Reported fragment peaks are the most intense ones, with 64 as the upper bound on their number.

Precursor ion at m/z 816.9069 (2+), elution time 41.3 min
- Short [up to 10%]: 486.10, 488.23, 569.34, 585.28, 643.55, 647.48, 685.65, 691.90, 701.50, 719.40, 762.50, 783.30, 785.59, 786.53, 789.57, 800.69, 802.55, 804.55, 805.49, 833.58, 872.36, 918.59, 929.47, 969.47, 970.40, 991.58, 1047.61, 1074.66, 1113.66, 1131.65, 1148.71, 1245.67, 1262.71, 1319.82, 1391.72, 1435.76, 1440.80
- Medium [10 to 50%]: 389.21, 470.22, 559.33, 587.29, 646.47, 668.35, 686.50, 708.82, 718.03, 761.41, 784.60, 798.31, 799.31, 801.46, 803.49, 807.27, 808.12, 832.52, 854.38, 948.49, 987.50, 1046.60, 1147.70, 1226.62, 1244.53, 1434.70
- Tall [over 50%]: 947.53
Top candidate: VVDGDTVDADSGITIR (firm)
Mods: none
Formula: C67H113N19O28
Theoretical neutral mass: 1631.8002 Da
Error: -0.6 ppm
Explained intensity: 71%
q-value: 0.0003
Neutral mass: 1631.799 Da
Order taken from the database: S11-G12, T14-R16
Annotated peaks:
389.21,y3 +TIR
646.47,y6 +SGI
761.41,y7 +D
832.52,y8 +A
947.53,y9 +D
1046.60,y10 +V
1147.70,y11 +T
1262.71,y12 +D
1319.82,y13 +G
1434.70,y14 +D
718.03,y14^2
587.29,b6
686.50,b7 +V
801.46,b8 +D
872.36,b9 +A
987.50,b10 +D
1131.65,b12 +SG
1244.53,b13 +I
929.47,y9-H2O
569.34,b6-H2O
668.35,b7-H2O
854.38,b9-H2O
969.47,b10-H2O
1113.66,b12-H2O
1226.62,b13-H2O
1440.80,b15-H2O
559.33,y5 or a6
808.12,prec-H2O^2
647.48,y6 isotope
762.50,y7 isotope
802.55,b8 isotope
833.58,y8 isotope
948.49,y9 isotope
1047.61,y10 isotope
1148.71,y11 isotope
1435.76,y14 isotope

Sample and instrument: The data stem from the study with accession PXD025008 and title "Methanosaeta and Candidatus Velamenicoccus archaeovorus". Protein digestion was performed with trypsin. The fragmentation method was CID, and the measurements were made on LTQ Orbitrap Velos. Low-resolution MS/MS; allow 0.5 m/z on fragment masses.